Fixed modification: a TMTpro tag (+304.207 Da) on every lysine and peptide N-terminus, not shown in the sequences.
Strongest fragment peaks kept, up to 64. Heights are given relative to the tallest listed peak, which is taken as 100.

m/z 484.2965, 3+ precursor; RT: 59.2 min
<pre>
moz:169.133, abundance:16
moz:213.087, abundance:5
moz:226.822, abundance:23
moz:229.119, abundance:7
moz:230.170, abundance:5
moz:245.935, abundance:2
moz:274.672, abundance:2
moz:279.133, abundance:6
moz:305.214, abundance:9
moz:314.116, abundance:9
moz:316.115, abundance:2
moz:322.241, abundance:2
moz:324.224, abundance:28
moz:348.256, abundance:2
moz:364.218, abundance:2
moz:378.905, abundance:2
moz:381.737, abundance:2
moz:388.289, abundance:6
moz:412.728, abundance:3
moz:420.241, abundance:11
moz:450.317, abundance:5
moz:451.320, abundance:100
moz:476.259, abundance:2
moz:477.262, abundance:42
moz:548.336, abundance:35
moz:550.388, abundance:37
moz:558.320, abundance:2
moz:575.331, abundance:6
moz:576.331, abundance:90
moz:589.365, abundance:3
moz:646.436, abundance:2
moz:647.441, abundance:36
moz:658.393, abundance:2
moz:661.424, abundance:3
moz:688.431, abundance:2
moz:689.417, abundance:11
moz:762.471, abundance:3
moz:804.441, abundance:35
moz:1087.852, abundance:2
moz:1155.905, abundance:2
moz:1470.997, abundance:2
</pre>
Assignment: DGVIDPVK
ID confidence: near certain
Mods: only the fixed ones | Molecular formula: C53[13C]14H113N11[15N]4O19 | Mass error: -0.8 ppm | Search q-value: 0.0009 | Protein match: Chaperonin GroEL (groEL, Q6MRI1) | Taxon: Bdellovibrio bacteriovorus | Neutral mass: 1449.868 Da | Residues whose order the peaks leave open: none
Explained peaks: [(451.320, "y1 +K"), (550.388, "y2 +V"), (647.441, "y3 +P"), (324.224, "y3^2"), (762.471, "y4 +D"), (381.737, "y4^2"), (420.241, "b1 +D"), (477.262, "b2 +G"), (576.331, "b3 +V"), (689.417, "b4 +I"), (804.441, "b5 +D"), (558.320, "b3-18"), (548.336, "a3"), (661.424, "a4"), (213.087, "int(DP)"), (229.119, "int(ID)"), (305.214, "whole tag")]

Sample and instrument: Sample origin: Bdellovibrio bacteriovorus HD100. Digestion enzyme: trypsin. Analysis was carried out on Orbitrap Fusion Lumos.